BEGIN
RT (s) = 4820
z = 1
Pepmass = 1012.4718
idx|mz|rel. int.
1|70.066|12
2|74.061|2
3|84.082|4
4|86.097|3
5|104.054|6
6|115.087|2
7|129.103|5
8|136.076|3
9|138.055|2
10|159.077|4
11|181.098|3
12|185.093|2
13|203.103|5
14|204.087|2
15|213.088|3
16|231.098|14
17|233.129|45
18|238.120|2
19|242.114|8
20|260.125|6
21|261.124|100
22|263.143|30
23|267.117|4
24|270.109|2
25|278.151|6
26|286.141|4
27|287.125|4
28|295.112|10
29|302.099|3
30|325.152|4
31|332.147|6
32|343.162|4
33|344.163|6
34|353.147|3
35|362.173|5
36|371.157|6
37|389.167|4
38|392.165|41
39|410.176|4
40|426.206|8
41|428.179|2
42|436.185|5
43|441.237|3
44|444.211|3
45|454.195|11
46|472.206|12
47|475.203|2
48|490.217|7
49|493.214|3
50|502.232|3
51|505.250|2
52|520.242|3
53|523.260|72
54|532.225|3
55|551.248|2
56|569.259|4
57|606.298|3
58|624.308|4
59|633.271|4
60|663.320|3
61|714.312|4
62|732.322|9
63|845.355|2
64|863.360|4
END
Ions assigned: immonium P (70.066), a1 (74.061), immonium L/I (86.097), immonium M (104.054), immonium Y (136.076), a2 (203.103), b2 (231.098), internal TGT-H2O (242.114), internal TGT (260.125), y2 (263.143), b3 (332.147), internal TPY-H2O (344.163), internal TPY (362.173), b4-H2O (371.157), b4 (389.167), internal PYM (392.165), y3 (426.206), b5-H2O (472.206), b5 (490.217), internal TPYM (493.214), y4-H2O (505.250), y4 (523.260), b6-H2O (569.259), y5-H2O (606.298), y5 (624.308), y6-H2O (663.320), b7-H2O (732.322), b8-H2O (863.360)
Best candidate: TETGTPYML - 99%
Modifications: none
Formula: C44H69N9O16S
Share of listed intensity explained: 51%
Cleavages seen: 6 of 8
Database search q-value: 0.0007
Protein match: Ribonucleoside-diphosphate reductase large subunit (RRM1, P23921)
Protein positions: 398-406
Protein's organism: Homo sapiens
Order not shown by the fragments: T1-E2, M8-L9

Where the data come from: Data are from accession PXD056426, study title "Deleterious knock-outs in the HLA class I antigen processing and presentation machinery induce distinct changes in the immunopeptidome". The material is from Homo sapiens. Sample details: strain: HAP1; material: cultured cells; extract: HLA class I immunopeptides (W6/32 immunoprecipitation). These peptides were analyzed without prior protease digestion. Instrument: Q Exactive HF (fragmentation by HCD).